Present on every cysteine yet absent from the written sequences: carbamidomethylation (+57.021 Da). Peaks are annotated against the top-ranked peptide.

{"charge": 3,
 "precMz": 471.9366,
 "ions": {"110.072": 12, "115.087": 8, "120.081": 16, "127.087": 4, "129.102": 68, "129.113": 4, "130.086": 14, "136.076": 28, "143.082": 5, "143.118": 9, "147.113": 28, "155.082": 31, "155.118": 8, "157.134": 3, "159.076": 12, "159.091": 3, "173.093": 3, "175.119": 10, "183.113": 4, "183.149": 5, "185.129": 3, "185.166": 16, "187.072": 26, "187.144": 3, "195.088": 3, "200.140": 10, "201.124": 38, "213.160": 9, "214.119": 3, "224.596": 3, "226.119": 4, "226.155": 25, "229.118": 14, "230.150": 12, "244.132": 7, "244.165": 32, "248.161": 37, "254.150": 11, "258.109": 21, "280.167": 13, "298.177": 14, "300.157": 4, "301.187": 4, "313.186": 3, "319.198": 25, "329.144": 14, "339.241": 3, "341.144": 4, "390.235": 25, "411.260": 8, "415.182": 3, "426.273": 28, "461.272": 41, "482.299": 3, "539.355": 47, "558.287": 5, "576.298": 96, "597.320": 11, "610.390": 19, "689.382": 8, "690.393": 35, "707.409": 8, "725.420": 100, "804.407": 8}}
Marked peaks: 147.113: y1, 248.161: y2, 319.198: y3, 390.235: y4, 461.272: y5, 576.298: y6, 689.382: y7, 804.407: y8, 226.155: b2, 313.186: b3, 426.273: b4, 539.355: b5, 610.390: b6, 725.420: b7, 129.102: y1-H2O, 130.086: y1-NH3, 230.150: y2-H2O, 301.187: y3-H2O, 558.287: y6-H2O, 707.409: b7-H2O, 115.087: int AA-CO, 143.082: int AA, 155.082: int AT-H2O, 157.134: int LA-CO, 159.076: int AD-CO, 173.093: int AT, 183.113: int SL-H2O, 185.129: int LA, 187.072: int AD, 201.124: int SL, 214.119: int AAA, 229.118: int DI, 258.109: int DAA, 280.167: int PSL-H2O, 298.177: int PSL, 300.157: int LAD, 329.144: int DAAA, 411.260: int PSLL, 415.182: int ADID, 482.299: int PSLLA, 597.320: int PSLLAD
Proposed sequence: KPSLLADIDAAATK, 99%
Formula: C62H108N16O21
Explained intensity: 78%
Bonds covered: 12 of 13
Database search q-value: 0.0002
Neutral mass: 1412.788 Da

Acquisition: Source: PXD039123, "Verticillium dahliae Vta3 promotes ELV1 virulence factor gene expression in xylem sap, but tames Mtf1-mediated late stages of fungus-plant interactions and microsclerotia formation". The sample was sourced from Verticillium dahliae JR2. The sample: strain: JR2; material: mycelium; medium: potato dextrose medium; time: 5 days growth; extract: GFP-Trap pull-down eluate. Cleaved with trypsin. Spectra were acquired on Q Exactive HF. The peak lists were processed by MaxQuant, which moves fragments of known charge to their 1+ m/z.